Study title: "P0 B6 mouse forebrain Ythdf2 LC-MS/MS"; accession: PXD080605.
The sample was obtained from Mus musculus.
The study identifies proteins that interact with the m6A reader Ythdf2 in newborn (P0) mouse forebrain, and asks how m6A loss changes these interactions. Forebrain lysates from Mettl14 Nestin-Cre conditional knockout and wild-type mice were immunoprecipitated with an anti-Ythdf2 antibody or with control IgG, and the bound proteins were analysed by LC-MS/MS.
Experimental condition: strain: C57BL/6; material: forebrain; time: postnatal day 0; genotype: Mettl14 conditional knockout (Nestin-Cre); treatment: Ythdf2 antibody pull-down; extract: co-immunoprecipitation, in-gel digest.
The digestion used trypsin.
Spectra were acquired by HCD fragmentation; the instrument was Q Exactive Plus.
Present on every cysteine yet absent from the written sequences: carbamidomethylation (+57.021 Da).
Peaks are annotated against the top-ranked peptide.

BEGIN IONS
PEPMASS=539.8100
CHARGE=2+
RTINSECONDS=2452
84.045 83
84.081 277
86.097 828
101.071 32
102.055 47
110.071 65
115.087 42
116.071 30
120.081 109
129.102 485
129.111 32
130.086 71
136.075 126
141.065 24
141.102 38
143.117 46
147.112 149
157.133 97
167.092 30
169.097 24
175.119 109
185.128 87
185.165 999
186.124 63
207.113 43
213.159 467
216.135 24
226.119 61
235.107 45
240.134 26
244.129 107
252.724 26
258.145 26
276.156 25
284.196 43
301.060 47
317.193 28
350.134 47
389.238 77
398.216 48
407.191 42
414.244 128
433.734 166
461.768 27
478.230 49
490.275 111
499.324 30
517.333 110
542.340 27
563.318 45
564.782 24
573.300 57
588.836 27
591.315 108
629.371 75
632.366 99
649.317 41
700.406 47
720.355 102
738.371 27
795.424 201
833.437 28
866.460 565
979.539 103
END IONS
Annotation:
* 147.112 = y1 +K
* 276.156 = y2 +E
* 389.238 = y3 +L
* 517.333 = y4 +K
* 632.366 = y5 +D
* 795.424 = y6 +Y
* 398.216 = y6(2+)
* 866.460 = y7 +A
* 433.734 = y7(2+)
* 979.539 = y8 +L
* 490.275 = y8(2+)
* 213.159 = b2 +VL
* 284.196 = b3 +A
* 129.102 = y1-H2O
* 130.086 = y1-NH3
* 258.145 = y2-H2O
* 499.324 = y4-H2O
* 185.165 = a2
* 157.133 = internal LA-CO
* 185.128 = internal LA
* 207.113 = internal AY-CO
* 216.135 = internal DK-CO
* 235.107 = internal AY
* 244.129 = internal DK
* 350.134 = internal AYD
* 407.191 = internal YDK
* 478.230 = internal AYDK
* 84.045 = immonium E-H2O
* 84.081 = immonium K-NH3
* 86.097 = immonium L/I
* 102.055 = immonium E
* 136.075 = immonium Y
Ranking:
  VLAYDKLEK 99%
PTMs: none
Theoretical neutral mass: 1077.6070 Da
Share of listed intensity explained: 78%
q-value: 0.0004
Species: Mus musculus
Order not shown by the fragments: none
Likely also present: STGKGIVEFASKPAAR, 3+, precursor 540.30. Ions: y1 175.119, y3 317.193, y4 414.244, y5 542.340, y6 629.371, y7 700.406